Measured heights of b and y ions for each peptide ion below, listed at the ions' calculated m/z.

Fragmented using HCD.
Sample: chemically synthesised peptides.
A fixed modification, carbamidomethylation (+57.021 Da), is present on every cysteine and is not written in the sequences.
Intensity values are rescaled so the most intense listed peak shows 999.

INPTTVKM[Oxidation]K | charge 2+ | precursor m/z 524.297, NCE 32
147.113 100 y1
228.134 559 b2
294.148 120 y2
325.187 20 b3
362.207 50 y6^2+
410.733 999 y7^2+
422.243 160 y3
467.755 220 y8^2+
521.312 80 y4
622.359 220 y5
723.407 210 y6
820.460 909 y7
934.503 40 y8

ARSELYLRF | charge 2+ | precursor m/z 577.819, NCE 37
166.086 460 y1
228.146 180 b2
322.187 130 y2
435.271 100 y3
444.220 360 b4
495.280 280 b8^2+
542.301 60 y8^2+
557.304 509 b5
598.335 350 y4
711.419 370 y5
720.367 999 b6
833.452 360 b7
840.461 240 y6
927.493 859 y7

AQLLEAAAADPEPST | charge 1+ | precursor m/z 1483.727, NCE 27
200.103 50 b2
304.150 519 y3
313.187 200 b3
426.271 70 b4
530.246 589 y5
555.314 310 b5
626.351 500 b6
645.273 370 y6
697.388 849 b7
716.310 120 y7
768.425 999 b8
787.347 220 y8
839.462 789 b9
858.384 210 y9
929.421 110 y10
954.489 749 b10
1180.584 240 b12
1364.669 70 b14

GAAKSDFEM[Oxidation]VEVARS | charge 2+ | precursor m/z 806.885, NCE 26
129.066 57 b2
200.103 75 b3
262.151 113 y2
328.198 320 b4
333.188 245 y3
415.230 245 b5
432.257 245 y4
530.257 320 b6
561.299 264 y5
660.367 132 y6
677.325 170 b7
707.338 792 y12^2+
742.856 716 y13^2+
754.364 434 b14^2+
778.375 113 y14^2+
936.445 226 y8
953.403 75 b9
1052.472 113 b10
1083.514 339 y9
1181.514 94 b11
1198.541 396 y10
1280.583 94 b12
1285.573 999 y11
1351.620 57 b13
1413.668 57 y12

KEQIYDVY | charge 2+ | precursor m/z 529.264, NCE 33
182.081 999 y1
258.145 50 b2
281.150 90 y2
386.203 80 b3
499.287 230 b4
662.351 130 b5
777.378 789 b6
876.446 240 b7

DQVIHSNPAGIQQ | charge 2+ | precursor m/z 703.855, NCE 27
147.076 659 y1
244.093 210 b2
275.135 809 y2
343.161 140 b3
388.219 60 y3
397.693 40 b7^2+
445.241 90 y4
446.220 70 b8^2+
456.245 40 b4
481.738 90 b9^2+
510.249 420 b10^2+
516.278 30 y5
566.791 100 b11^2+
593.304 170 b5
613.330 340 y6
630.820 50 b12^2+
680.336 140 b6
794.379 549 b7
891.432 60 b8
951.464 50 y9
962.469 440 b9
1019.490 919 b10
1064.548 40 y10
1132.575 999 b11
1163.617 30 y11
1260.633 370 b12